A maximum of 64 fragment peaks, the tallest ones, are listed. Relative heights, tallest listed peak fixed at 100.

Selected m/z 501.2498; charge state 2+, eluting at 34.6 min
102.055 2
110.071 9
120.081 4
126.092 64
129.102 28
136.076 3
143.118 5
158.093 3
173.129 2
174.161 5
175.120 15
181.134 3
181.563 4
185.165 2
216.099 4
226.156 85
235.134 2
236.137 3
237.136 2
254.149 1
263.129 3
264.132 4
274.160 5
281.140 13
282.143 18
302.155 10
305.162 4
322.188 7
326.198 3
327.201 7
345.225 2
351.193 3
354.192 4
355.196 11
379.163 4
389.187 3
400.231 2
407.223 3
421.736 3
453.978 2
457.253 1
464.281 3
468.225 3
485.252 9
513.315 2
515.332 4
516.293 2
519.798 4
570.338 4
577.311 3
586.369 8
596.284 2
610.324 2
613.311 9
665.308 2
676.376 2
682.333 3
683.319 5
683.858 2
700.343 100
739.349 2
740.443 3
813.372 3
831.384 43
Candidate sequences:
#1 K[+42.0106]MSQYFR, 99%
Modified residues: acetylation on K1
Precursor mass error: +5.0 ppm
Source protein: RNA cytidine acetyltransferase (KRE33, P53914)
Location: 919-925
Protein's organism: Saccharomyces cerevisiae
Stretches of unproven order: none
Annotated peaks: immonium F = 120.08, immonium K(ac)-NH3 = 126.09, immonium Y = 136.08, a1 = 143.12, y1-NH3 = 158.09, y1 = 175.12, int. SQ = 216.10, a2 = 274.16, b2 = 302.16, y2-NH3 = 305.16, y2 = 322.19, int. SQY = 379.16, b3 = 389.19, y3-NH3 = 468.23, y3 = 485.25, y4-NH3 = 596.28, y4 = 613.31, y5-H2O = 682.33, y5-NH3 = 683.32, y5 = 700.34, y6-H2O = 813.37, y6 = 831.38

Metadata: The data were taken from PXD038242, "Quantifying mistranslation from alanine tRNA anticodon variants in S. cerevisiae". The material is from Saccharomyces cerevisiae. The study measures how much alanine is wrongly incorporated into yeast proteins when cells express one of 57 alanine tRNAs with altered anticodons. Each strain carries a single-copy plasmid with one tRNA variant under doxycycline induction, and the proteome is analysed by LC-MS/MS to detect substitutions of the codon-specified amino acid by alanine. Experimental condition: material: cells; medium: medium lacking leucine and uracil. Enzyme used for proteolysis: trypsin. MS2 spectra: HCD, acquired on Orbitrap Eclipse.